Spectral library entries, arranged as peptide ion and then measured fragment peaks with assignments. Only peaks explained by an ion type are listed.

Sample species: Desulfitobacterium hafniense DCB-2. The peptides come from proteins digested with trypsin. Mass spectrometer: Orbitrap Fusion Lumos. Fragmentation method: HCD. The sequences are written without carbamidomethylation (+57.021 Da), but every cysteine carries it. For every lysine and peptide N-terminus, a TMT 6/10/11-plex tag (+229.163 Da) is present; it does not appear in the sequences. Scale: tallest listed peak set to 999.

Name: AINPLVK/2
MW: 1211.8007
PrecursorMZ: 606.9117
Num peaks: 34
183.151 69 internal-PL-CO
184.110 12 internal-NP-CO
211.146 90 internal-PL
212.105 52 internal-NP
228.136 62 internal-IN
230.172 999 cleaved tag
273.215 422 a_1
301.210 948 b_1
310.216 35 internal-PLV
325.190 114 internal-INP
343.248 17 y_4^2
359.253 14 y_1-NH3
376.280 607 y_1
386.301 236 a_2
414.296 509 b_2
424.260 29 internal-NPLV
438.276 20 internal-INPL
475.349 370 y_2
500.345 144 a_3
528.340 772 b_3
588.435 107 y_3
597.909 14 prec-H2O^2
598.402 71 prec-NH3^2
625.394 116 b_4
667.477 26 y_4-H2O
685.488 774 y_4
710.484 107 a_5
721.451 14 b_5-NH3
738.479 240 b_5
782.506 47 y_5-NH3
799.532 252 y_5
809.553 41 a_6
837.548 139 b_6
912.617 112 y_6
Conf.: 99%

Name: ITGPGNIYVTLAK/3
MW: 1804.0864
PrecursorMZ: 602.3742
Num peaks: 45
136.077 392 immonium Y
173.129 12 internal-VT-CO
183.114 17 internal-VT-H2O
187.145 69 internal-TL-CO
201.125 36 internal-VT
215.140 24 internal-TL
230.172 193 cleaved tag
235.146 64 internal-YV-CO
249.161 12 internal-IY-CO
263.141 31 internal-YV
269.126 70 internal-PGN
277.156 12 internal-IY
315.262 47 a_1
326.148 18 internal-GPGN
343.257 105 b_1
346.178 61 internal-YVT-H2O
364.189 16 internal-YVT
376.278 298 y_1
444.305 93 b_2
447.316 660 y_2
473.332 18 a_3
483.316 20 b_3-H2O
501.327 253 b_3
560.401 218 y_3
627.407 12 a_5
643.440 15 y_4-H2O
655.402 179 b_5
661.449 399 y_4
681.404 10 y_11^2
681.905 12 y_11^2+i
741.450 100 a_6
742.507 17 y_5-H2O
760.518 158 y_5
769.445 999 b_6
854.535 100 a_7
882.530 431 b_7
905.571 11 y_6-H2O
923.582 76 y_6
1017.599 25 a_8
1028.569 12 b_8-NH3
1045.594 113 b_8
1144.663 11 b_9
1145.667 11 b_9+i
1227.701 26 b_10-H2O
1228.703 38 b_10-H2O+i
Conf.: 99%

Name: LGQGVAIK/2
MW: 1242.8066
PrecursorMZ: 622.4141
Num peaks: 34
186.088 35 internal-GQ
228.136 27 internal-GVA
230.172 999 cleaved tag
243.110 41 internal-GQG
285.158 19 internal-QGV
315.262 230 a_1
342.179 16 internal-GQGV
343.257 220 b_1
356.195 19 internal-QGVA
372.284 16 a_2
376.279 410 y_1
400.279 162 b_2
489.364 203 y_2
500.343 139 a_3
528.339 189 b_3
557.365 37 a_4
560.401 305 y_3
585.360 328 b_4
613.410 21 prec-H2O^2
613.904 43 prec-NH3^2
656.434 262 a_5
659.471 64 y_4
667.404 12 b_5-NH3
684.430 334 b_5
716.492 197 y_5
727.472 56 a_6
738.441 12 b_6-NH3
755.467 390 b_6
827.526 27 y_6-NH3
840.557 40 a_7
844.552 48 y_6
868.552 166 b_7
884.547 17 y_7-NH3
901.574 272 y_7
Conf.: 99%

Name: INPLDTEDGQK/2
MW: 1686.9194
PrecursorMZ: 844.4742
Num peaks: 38
183.150 31 internal-PL-CO
211.146 19 internal-PL
212.104 19 internal-NP
230.172 999 cleaved tag
315.262 248 a_1
325.190 21 internal-NPL
326.173 52 internal-PLD
343.257 218 b_1
376.279 149 y_1
427.221 19 internal-PLDT
429.305 75 a_2
440.216 12 internal-NPLD
457.301 292 b_2
486.325 10 y_2-H2O
504.339 38 y_2
544.334 20 y_3-NH3
554.354 42 b_3
561.360 321 y_3
639.444 28 a_4
667.438 43 b_4
671.295 11 internal-PLDTED
676.388 94 y_4
782.466 135 b_5
805.431 34 y_5
835.967 20 prec-NH3^2
883.510 13 b_6
888.469 16 y_6-H2O
906.478 96 y_6
1003.491 19 y_7-H2O
1004.490 19 y_7-H2O+i
1012.561 13 b_7
1021.504 55 y_7
1127.581 25 b_8
1134.587 18 y_8
1213.637 15 y_9-H2O
1231.642 56 y_9
1328.674 22 y_10-NH3
1345.683 13 y_10
Conf.: 99%

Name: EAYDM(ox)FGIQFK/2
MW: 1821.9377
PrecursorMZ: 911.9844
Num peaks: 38
120.082 55 immonium F
136.077 40 immonium Y
230.172 999 cleaved tag
299.174 33 internal-GIQ
331.221 340 a_1
350.138 41 internal-AYD
359.217 630 b_1
376.280 403 y_1
402.259 187 a_2
430.255 480 b_2
523.350 408 y_2
565.324 283 a_3
593.319 214 b_3
633.398 38 y_3-H2O
634.383 115 y_3-NH3
651.409 331 y_3
680.353 158 a_4
690.336 25 b_4-H2O
708.347 998 b_4
747.468 31 y_4-NH3
764.494 85 y_4
791.385 239 b_5-CH4SO
821.516 206 y_5
855.384 55 b_5
879.986 38 prec-CH4SO^2
938.454 128 b_6-CH4SO
939.458 140 b_6-CH4SO+i
951.561 32 y_6-NH3
968.585 118 y_6
995.477 354 b_7-CH4SO
996.479 407 b_7-CH4SO+i
1051.623 176 y_7-CH4SO
1059.475 41 b_7
1108.562 140 b_8-CH4SO
1166.651 69 y_8-CH4SO
1236.621 85 b_9-CH4SO
1329.711 25 y_9-CH4SO
1400.750 32 y_10-CH4SO
Conf.: 99%

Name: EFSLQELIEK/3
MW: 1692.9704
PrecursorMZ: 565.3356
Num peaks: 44
101.072 83 immonium Q
102.056 59 immonium E
120.082 27 immonium F
199.182 60 internal-LI-CO
201.125 22 internal-SL
215.141 61 internal-EL-CO
225.125 14 internal-EL-H2O
227.177 21 internal-LI
230.115 25 internal-QE-CO
230.172 233 cleaved tag
240.100 34 internal-QE-H2O
242.152 30 internal-LQ
243.136 37 internal-EL
244.160 13 y_2-H2O^2
258.110 92 internal-QE
309.708 11 y_3^2
331.221 44 a_1
359.216 159 b_1
371.196 15 internal-LQE
376.279 451 y_1
478.290 42 a_2
487.312 115 y_2-H2O
505.323 999 y_2
506.285 189 b_2
575.307 279 b_3-H2O
593.318 750 b_3
618.407 502 y_3
678.408 156 a_4
688.392 89 b_4-H2O
706.403 504 b_4
731.492 131 y_4
806.467 77 a_5
834.462 404 b_5
842.522 17 y_5-H2O
860.535 75 y_5
935.510 105 a_6
945.495 10 b_6-H2O
946.480 43 b_6-NH3
963.505 492 b_6
1048.594 19 a_7
1049.597 19 a_7+i
1059.562 10 b_7-NH3
1076.589 56 b_7
1077.592 65 b_7+i
Conf.: 99%